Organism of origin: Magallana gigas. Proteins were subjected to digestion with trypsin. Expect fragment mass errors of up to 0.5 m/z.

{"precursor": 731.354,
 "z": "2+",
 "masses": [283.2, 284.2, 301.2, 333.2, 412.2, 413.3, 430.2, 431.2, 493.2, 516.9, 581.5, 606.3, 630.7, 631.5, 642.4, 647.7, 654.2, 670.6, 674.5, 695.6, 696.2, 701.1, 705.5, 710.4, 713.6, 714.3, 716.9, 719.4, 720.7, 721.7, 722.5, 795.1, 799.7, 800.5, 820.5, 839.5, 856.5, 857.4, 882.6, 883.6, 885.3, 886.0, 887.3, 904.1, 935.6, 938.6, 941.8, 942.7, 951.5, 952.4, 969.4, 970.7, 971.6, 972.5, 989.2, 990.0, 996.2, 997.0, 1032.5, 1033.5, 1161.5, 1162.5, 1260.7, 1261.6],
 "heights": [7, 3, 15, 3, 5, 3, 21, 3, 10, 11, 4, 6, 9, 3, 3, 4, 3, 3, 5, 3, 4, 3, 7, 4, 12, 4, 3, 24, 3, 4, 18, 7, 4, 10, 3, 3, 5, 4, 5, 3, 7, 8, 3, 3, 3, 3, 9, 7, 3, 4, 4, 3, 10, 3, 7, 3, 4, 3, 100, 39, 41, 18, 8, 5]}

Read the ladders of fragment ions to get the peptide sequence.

Charge 2+ and m/z 731.354 put the neutral mass of the precursor at 1460.693 Da.

Series: y; read from: C-terminus; start: water plus a proton (19.018):
y2 333.2: +314.2 = a gap that could be K/Q + W
y3 493.2: +160.0 = C(+57.02)
y4 606.3: +113.1 = L/I
y5 719.4: +113.1 = L/I
y6 820.5: +101.1 = T
y7 935.6: +115.1 = D
y8 1032.5: +96.9 = P
y9 1161.5: +129.0 = E
y10 1260.7: +99.2 = V
MH+ exceeds the last y ion by 201.0, corresponding to a gap that could be N + S

Reading from the N-terminal end, the b series starts at a proton (1.007):
b(n) 301.2: +300.2 = a gap that could be H + Y, or N + W
b(n) 430.2: +129.0 = E
b(n) 642.4: +212.2 = a gap that could be D + P, or L/I + V
b(n) 856.5: +214.1 = a gap that could be D + V, or L/I + T
b(n) 969.4: +112.9 = L/I
Last b ion to whole peptide (MH+, less water): 474.3 = a gap, left open

The steps fix [201.0]VEPDTLLC(cam)[314.2], where a mass stands for residues that they leave open. Leu and Ile weigh the same, so both are written L.

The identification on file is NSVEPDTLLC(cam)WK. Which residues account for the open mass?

201.0 Da is NS, whose residues add up to 201.075.
314.2 Da is WK, whose residues add up to 314.174.
Whole peptide: calculated 1460.697 Da, measured 1460.693.

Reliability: 99%
Labelled peaks:
283.2 → b_3-18
301.2 → b_3
333.2 → y_2
412.2 → b_4-18
430.2 → b_4
431.2 → b_4 isotope
493.2 → y_3
516.9 → y_8^2+
606.3 → y_4
630.7 → y_10^2+
642.4 → b_6
719.4 → y_5
722.5 → p-18^2+
820.5 → y_6
856.5 → b_8
857.4 → b_8 isotope
935.6 → y_7
951.5 → b_9-18
952.4 → b_9-17
969.4 → b_9
1032.5 → y_8
1033.5 → y_8 isotope
1161.5 → y_9
1162.5 → y_9 isotope
1260.7 → y_10
1261.6 → y_10 isotope